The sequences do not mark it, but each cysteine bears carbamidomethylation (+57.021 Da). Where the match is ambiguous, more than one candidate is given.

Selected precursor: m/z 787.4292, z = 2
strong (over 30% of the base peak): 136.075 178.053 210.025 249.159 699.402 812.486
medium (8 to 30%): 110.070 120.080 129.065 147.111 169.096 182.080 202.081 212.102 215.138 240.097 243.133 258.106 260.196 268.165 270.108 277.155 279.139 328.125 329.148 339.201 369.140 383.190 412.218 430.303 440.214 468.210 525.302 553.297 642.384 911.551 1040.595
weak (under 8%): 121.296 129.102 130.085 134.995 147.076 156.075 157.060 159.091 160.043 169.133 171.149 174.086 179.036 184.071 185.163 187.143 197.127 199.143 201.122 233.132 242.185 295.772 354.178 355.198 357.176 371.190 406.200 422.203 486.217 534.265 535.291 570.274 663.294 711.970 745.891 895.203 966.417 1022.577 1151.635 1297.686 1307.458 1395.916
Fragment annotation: 147.111: y1 +K | 260.196: y2 +I | 430.303: y4 +GL | 642.384: y6 +PD | 699.402: y7 +G | 812.486: y8 +I | 911.551: y9 +V | 1040.595: y10 +E | 1297.686: y12 +EQ | 277.155: b2 +YI | 406.200: b3 +E | 534.265: b4 +Q | 663.294: b5 +E | 129.102: y1-18 | 130.085: y1-17 | 242.185: y2-18 | 1022.577: y10-18 | 1151.635: y11-17 | 249.159: a2 | 215.138: internal IE-28 | 240.097: internal EQ-18 | 243.133: internal IE | 258.106: internal EQ | 268.165: internal IGP | 270.108: internal GPD | 357.176: internal QEV | 371.190: internal IEQ | 383.190: internal IGPD | 486.217: internal EQEV | 136.075: imm Y
Rank 1: YIEQEVIGPDGLIK 99%
Modifications: none; Elemental formula: C72H116N16O23; Theoretical neutral mass: 1572.8399 Da; Precursor error: +2.5 ppm; Explained intensity: 57%; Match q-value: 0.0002; From protein: Ropporin-1 (Ropn1, Q9ESG2); Residues: 186-199; Termini: one end was not made by the enzyme

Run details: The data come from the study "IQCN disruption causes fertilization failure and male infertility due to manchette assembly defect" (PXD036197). Sample: Mus musculus. Recorded for this sample: strain: C57BL/6J; material: testis; time: 8 weeks of age; extract: calmodulin immunoprecipitation eluate. Peptides were generated by digestion with trypsin. Spectra from Q Exactive HF. The peak lists were processed by MaxQuant, which moves fragments of known charge to their 1+ m/z.